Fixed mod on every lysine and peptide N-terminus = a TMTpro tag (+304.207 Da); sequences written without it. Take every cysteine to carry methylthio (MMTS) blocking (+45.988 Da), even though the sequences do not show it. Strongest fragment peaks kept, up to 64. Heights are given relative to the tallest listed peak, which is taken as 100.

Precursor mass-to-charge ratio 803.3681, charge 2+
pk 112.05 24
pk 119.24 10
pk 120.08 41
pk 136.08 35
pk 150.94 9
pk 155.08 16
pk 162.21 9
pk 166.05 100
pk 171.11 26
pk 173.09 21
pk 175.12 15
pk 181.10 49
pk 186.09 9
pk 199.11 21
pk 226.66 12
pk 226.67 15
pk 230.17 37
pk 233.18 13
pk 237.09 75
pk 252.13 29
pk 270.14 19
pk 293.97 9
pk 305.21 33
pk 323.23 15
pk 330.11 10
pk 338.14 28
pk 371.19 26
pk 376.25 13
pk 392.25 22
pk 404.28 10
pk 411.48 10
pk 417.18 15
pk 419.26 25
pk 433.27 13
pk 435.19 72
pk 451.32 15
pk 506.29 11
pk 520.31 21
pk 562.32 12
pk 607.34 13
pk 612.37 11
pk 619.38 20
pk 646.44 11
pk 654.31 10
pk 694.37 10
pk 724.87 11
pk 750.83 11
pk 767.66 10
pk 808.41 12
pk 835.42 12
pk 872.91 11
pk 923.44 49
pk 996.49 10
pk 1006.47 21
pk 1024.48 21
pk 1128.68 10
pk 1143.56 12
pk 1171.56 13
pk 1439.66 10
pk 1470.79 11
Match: SQSSNDTFPTAM[Oxidation]
Confidence: secure
Mods: oxidation on M12
Chemical formula: C60[13C]7H105N15[15N]2O26S
Intensity explained: 61%
Cleavages seen: 11 of 11
Protein match: Fumarate hydratase, mitochondrial (FH, P07954)
Residues: 184-195
Marked peaks:
  120.08 imm. F
  166.05 y1+
  171.11 int(PT-CO)
  173.09 y2-CH4SO+
  181.10 int(PT-H2O)
  199.11 int(PT)
  237.09 y2+
  252.13 int(PTA-H2O)
  270.14 int(PTA)
  305.21 whole tag
  338.14 y3+
  371.19 y4-CH4SO+
  392.25 b1+
  417.18 y4-H2O+
  435.19 y4+
  520.31 b2+
  607.34 b3+
  694.37 b4+
  808.41 b5+
  923.44 b6+
  996.49 a7+
  1006.47 b7-H2O+
  1024.48 b7+
  1143.56 a8+
  1171.56 b8+

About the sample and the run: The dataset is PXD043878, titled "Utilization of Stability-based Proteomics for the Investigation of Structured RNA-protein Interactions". This one is from Homo sapiens. Sample details: strain: LNCaP; material: nuclear lysate. Enzyme used for proteolysis: trypsin. MS instrument: Orbitrap Exploris 480 | fragmentation: HCD.